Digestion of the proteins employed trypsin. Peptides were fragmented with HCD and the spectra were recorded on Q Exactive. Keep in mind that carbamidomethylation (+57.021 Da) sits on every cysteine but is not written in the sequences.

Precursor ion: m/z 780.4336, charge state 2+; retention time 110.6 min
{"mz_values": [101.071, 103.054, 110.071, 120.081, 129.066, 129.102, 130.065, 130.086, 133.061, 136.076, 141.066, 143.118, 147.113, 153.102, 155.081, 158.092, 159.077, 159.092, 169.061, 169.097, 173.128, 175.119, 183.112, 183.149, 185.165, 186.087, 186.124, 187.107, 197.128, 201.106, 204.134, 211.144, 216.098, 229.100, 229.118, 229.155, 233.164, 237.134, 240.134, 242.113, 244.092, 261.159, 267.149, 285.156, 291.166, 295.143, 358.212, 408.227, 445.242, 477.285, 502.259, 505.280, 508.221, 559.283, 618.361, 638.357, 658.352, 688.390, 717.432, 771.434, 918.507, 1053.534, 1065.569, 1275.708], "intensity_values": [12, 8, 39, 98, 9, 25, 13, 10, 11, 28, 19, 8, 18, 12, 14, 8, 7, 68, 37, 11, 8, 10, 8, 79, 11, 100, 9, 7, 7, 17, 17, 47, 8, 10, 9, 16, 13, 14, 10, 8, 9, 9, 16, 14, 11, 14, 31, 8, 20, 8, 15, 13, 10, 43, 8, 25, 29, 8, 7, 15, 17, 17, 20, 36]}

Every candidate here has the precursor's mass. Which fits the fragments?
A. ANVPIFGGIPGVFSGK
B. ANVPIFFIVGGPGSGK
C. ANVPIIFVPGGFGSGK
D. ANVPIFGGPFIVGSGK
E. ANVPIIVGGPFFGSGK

It is B, ANVPIFFIVGGPGSGK. For the b and y ions, the match counts are 9 for A, 14 for B, 8 for C, 9 for D and 8 for E.

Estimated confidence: confident, 99%
Matched peaks:
147.113 → y(1) +K
204.134 → y(2) +G
291.166 → y(3) +S
445.242 → y(5) +PG
502.259 → y(6) +G
559.283 → y(7) +G
658.352 → y(8) +V
771.434 → y(9) +I
918.507 → y(10) +F
1065.569 → y(11) +F
1275.708 → y(13) +PI
638.357 → y(13)(2+)
186.087 → b(2) +AN
285.156 → b(3) +V
129.102 → y(1)-H2O
130.086 → y(1)-NH3
186.124 → y(2)-H2O
187.107 → y(2)-NH3
169.061 → b(2)-NH3
477.285 → b(5)-H2O
158.092 → a(2)
155.081 → internal-GP
183.149 → internal-PI-CO
197.128 → internal-VP
211.144 → internal-PI
233.164 → internal-IF-CO
242.113 → internal-PGS
261.159 → internal-IF
267.149 → internal-FF-CO
295.143 → internal-FF
358.212 → internal-PIF
408.227 → internal-IFF
505.280 → internal-PIFF
618.361 → internal-PIFFI
717.432 → internal-PIFFIV
120.081 → imm(F)